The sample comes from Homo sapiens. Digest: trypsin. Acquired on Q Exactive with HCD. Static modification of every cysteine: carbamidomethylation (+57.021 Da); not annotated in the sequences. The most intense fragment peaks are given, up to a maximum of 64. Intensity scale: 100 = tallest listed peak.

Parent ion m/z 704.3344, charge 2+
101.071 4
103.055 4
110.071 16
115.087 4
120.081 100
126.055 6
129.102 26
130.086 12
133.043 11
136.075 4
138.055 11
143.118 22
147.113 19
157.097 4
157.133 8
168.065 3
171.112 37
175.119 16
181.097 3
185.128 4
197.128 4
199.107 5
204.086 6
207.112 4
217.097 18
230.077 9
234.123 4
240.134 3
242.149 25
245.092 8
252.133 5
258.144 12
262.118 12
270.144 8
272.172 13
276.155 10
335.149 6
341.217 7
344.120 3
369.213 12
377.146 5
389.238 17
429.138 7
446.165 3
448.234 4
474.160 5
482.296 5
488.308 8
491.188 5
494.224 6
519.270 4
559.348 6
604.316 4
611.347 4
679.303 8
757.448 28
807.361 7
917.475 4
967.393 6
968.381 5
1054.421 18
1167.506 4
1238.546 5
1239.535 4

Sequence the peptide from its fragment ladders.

Precursor at m/z 704.3344 and 2+, hence neutral mass 1406.654 Da.

With water plus a proton (19.018) as the starting point, the y ladder from the C-terminus reads:
y1 147.113: +128.095 = K
y2 276.155: +129.042 = E
y3 389.238: +113.083 = L/I
y4 488.308: +99.070 = V
y5 559.348: +71.040 = A
y7 757.448: +198.100 = possibly P + T (order not shown)
y8 917.475: +160.027 = C(+57.02)
Going from the last y ion to the whole peptide (MH+): 490.19 = an unresolved gap

In the b series, reading runs from the N-terminus and begins at a proton (1.007):
b2 262.118: +261.111 = possibly F + N (order not shown)
b3 377.146: +115.028 = D
b4 491.188: +114.042 = N

Together the steps give <gap 261.111>DNC<gap 198.100>AVLEK, with each open stretch written as its mass. Mass does not tell L from I, so L stands for either.

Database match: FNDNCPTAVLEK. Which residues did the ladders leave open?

- FN: calculated 261.111, observed 261.111
- PT: calculated 198.100, observed 198.100
Whole peptide: calculated 1406.650 Da, measured 1406.654.

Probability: 99%
Fragment ions: 120.081 (imm(F)), 757.448 (y7), 129.102 (y1-H2O), 147.113 (y1), 389.238 (y3), 369.213 (internal PTAV), 262.118 (b2), 258.144 (y2-H2O), 130.086 (y1-NH3), 133.043 (imm(C(cam))), 276.155 (y2), 270.144 (internal PTA), 245.092 (b2-NH3), 488.308 (y4), 559.348 (y5), 377.146 (b3), 252.133 (internal PTA-H2O), 482.296 (internal PTAVL), 491.188 (b4), 474.160 (b4-NH3), 917.475 (y8), 234.123 (a2), 344.120 (internal NDN)